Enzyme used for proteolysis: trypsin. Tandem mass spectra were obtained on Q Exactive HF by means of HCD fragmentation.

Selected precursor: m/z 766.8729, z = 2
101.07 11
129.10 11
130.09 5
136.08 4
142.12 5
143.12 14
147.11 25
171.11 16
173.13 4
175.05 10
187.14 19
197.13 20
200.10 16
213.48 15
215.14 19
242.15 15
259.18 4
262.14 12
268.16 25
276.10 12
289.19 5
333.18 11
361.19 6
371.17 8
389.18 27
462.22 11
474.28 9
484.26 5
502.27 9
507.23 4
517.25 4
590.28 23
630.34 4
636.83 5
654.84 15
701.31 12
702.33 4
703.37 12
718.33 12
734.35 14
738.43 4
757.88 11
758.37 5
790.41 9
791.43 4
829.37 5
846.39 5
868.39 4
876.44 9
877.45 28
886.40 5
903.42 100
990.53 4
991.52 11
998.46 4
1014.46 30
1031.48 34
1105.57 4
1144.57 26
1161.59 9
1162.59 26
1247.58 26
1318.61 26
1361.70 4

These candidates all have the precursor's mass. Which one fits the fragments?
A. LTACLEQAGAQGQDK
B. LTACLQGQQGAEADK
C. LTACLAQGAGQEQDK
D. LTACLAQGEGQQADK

Answer: B, LTACLQGQQGAEADK.

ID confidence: 0.99
Annotated peaks:
147.11: y(1)
262.14: y(2)
333.18: y(3)
462.22: y(4)
590.28: y(6)
718.33: y(7)
846.39: y(8)
903.42: y(9)
1031.48: y(10)
1144.57: y(11)
1247.58: y(12)
1318.61: y(13)
215.14: b(2)
389.18: b(4)
502.27: b(5)
630.34: b(6)
129.10: y(1)-H2O
130.09: y(1)-NH3
701.31: y(7)-NH3
829.37: y(8)-NH3
886.40: y(9)-NH3
1014.46: y(10)-NH3
507.23: y(10)-H2O^2+
197.13: b(2)-H2O
268.16: b(3)-H2O
371.17: b(4)-H2O
484.26: b(5)-H2O
187.14: a(2)
361.19: a(4)
474.28: a(5)
757.88: prec-H2O^2+
758.37: prec-NH3^2+
175.05: int(AC)
242.15: int(LQ)
276.10: int(TAC)
101.07: Imm-Q